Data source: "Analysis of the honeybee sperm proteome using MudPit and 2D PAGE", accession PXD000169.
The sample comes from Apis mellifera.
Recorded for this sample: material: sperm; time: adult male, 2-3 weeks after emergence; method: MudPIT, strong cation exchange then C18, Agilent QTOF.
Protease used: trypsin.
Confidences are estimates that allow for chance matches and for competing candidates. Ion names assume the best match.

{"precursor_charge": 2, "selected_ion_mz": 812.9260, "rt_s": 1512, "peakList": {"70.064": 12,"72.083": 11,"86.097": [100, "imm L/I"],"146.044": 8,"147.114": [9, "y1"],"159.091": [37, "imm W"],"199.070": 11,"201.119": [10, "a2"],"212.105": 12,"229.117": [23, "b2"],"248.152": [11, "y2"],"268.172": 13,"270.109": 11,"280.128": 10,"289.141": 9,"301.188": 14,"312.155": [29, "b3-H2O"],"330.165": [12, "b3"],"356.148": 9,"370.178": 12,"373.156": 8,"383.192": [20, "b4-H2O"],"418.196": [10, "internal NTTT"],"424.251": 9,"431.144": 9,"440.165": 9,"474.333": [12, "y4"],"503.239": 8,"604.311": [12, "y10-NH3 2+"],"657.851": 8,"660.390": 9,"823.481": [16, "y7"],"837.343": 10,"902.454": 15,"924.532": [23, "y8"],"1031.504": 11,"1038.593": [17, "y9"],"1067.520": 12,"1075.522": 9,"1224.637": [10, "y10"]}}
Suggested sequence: LDTAWNTTTFLLTK (99%)
Mods: none
Chemical formula: C75H117N17O23
Explained intensity: 58%
Bond coverage: 9 of 13
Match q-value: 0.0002
Source protein: L-lactate dehydrogenase A-like 6A (411189, A0A7M7R5B5)
Specificity: one end was not made by the enzyme